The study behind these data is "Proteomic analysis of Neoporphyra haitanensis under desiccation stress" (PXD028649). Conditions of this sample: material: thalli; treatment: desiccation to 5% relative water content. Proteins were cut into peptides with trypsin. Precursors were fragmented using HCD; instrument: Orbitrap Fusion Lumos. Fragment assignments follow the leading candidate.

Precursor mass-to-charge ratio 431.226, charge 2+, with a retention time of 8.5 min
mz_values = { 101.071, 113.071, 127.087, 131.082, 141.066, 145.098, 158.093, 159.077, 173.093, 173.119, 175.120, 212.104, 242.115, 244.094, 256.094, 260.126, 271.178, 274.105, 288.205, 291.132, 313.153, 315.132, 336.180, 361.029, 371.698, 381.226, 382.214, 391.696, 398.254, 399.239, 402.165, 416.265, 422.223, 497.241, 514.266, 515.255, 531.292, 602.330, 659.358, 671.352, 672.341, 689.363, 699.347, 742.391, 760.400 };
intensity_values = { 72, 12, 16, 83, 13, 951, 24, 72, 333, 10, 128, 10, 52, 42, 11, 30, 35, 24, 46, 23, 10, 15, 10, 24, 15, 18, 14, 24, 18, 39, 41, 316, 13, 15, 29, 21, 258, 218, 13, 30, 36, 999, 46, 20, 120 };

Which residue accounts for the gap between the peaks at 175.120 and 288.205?
Measured gap 113.085 versus residue mass 113.084: a match to leucine or isoleucine (L/I).

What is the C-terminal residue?
R, that is, arginine.

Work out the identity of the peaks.
175.120 -> y1 +R | 288.205 -> y2 +L | 416.265 -> y3 +Q | 531.292 -> y4 +D | 602.330 -> y5 +A | 689.363 -> y6 +S | 760.400 -> y7 +A | 173.093 -> b2 +TA | 260.126 -> b3 +S | 158.093 -> y1-NH3 | 271.178 -> y2-NH3 | 398.254 -> y3-H2O | 399.239 -> y3-NH3 | 514.266 -> y4-NH3 | 671.352 -> y6-H2O | 672.341 -> y6-NH3 | 336.180 -> y6-H2O++ | 742.391 -> y7-H2O | 371.698 -> y7-H2O++ | 242.115 -> b3-H2O | 313.153 -> b4-H2O | 145.098 -> a2 | 422.223 -> p-H2O++ | 131.082 -> internal-AS-CO | 141.066 -> internal-AS-H2O | 159.077 -> internal-AS | 244.094 -> internal-DQ | 256.094 -> internal-SAD-H2O | 274.105 -> internal-SAD | 315.132 -> internal-ADQ | 402.165 -> internal-SADQ | 101.071 -> imm. Q

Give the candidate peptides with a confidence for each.
* TASADQLR | 99%

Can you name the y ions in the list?
y1, y2, y3, y4, y5, y6 and y7.

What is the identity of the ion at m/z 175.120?
The peak at m/z 175.120 is assigned to y1, which represents the last residue (R), charge 1+.

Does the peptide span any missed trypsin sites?
There are none.

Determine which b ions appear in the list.
b2 and b3.